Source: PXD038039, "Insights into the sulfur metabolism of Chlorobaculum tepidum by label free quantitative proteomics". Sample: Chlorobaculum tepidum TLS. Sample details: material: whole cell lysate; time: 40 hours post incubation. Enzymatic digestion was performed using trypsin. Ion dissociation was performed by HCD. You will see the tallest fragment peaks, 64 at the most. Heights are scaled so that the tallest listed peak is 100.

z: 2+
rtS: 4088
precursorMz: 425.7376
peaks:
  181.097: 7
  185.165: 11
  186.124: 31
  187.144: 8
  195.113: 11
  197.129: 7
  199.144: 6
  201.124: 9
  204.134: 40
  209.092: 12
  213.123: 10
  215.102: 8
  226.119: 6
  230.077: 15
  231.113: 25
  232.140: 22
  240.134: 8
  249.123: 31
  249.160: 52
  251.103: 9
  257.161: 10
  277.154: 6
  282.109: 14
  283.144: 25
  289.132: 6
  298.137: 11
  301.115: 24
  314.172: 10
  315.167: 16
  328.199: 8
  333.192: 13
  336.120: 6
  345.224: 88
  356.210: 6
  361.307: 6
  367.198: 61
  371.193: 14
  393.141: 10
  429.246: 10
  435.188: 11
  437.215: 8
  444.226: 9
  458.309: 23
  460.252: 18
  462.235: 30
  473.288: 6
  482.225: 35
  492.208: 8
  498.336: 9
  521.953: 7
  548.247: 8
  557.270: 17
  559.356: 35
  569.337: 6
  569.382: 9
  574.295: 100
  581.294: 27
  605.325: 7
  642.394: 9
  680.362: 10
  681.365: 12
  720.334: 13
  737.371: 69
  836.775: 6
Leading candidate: IGVVDYGK (0.99)
Chemical formula: C39H63N9O12 | Calculated monoisotopic mass: 849.4596 Da | Precursor error: +1.2 ppm | Matched intensity: 21% | Backbone bonds with an ion: 5 of 7 | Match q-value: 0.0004 | Source protein: Outer membrane protein OmpH (ompH, Q8KFR8) | Organism: Chlorobaculum tepidum
Fragment assignments: 204.134 -> y2 | 367.198 -> y3 | 482.225 -> y4 | 581.294 -> y5 | 680.362 -> y6 | 186.124 -> y2-H2O | 314.172 -> int. VVD | 336.120 -> int. DYG | 371.193 -> int. GVVD | 435.188 -> int. VDYG